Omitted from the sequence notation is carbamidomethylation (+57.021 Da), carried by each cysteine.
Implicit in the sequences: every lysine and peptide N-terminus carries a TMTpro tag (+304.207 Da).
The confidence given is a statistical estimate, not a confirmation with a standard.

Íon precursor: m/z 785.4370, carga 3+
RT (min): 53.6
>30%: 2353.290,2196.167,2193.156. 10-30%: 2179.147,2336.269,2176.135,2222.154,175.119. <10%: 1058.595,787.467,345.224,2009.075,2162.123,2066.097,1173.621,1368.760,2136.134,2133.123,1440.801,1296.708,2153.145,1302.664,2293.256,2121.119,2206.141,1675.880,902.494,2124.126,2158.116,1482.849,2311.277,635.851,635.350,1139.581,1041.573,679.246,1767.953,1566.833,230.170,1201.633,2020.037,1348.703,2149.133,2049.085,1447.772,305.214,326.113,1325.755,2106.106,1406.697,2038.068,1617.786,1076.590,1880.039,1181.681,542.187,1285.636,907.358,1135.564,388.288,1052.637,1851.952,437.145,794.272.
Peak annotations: 175.119 -> y1, 305.214 -> intact tag, 345.224 -> y3, 787.467 -> y7, 902.494 -> y8, 1041.573 -> y9-NH3, 1052.637 -> b3, 1058.595 -> y9, 1173.621 -> y10, 1181.681 -> b4, 1285.636 -> y11-NH3, 1296.708 -> b5, 1302.664 -> y11, 1617.786 -> y13, 1767.953 -> b9, 2049.085 -> b12-H2O
Proposed peptide: KWEEDRDTVIEGLR (90%)
Mods: only the fixed ones
Monoisotopic mass: 2353.2887 Da
Source protein: 1-acylglycerol-3-phosphate O-acyltransferase 3 (Predicted), isoform CRA_b (Agpat3, A6JK33)
Taxon: Rattus norvegicus
Order not shown by the fragments: W2-E3, T8-V9, I10-E11, G12-L13

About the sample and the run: Biological source: Rattus norvegicus. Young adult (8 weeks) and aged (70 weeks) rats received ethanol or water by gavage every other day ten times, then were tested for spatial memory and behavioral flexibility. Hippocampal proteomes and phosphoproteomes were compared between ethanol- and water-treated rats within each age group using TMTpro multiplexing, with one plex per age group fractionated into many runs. Sample details: material: hippocampus; time: aged (70 weeks old at start); tmt mix: ethanol gavage and water gavage rats; fraction: 23. The digestion used trypsin. Measurements were performed with Q Exactive HF as the instrument.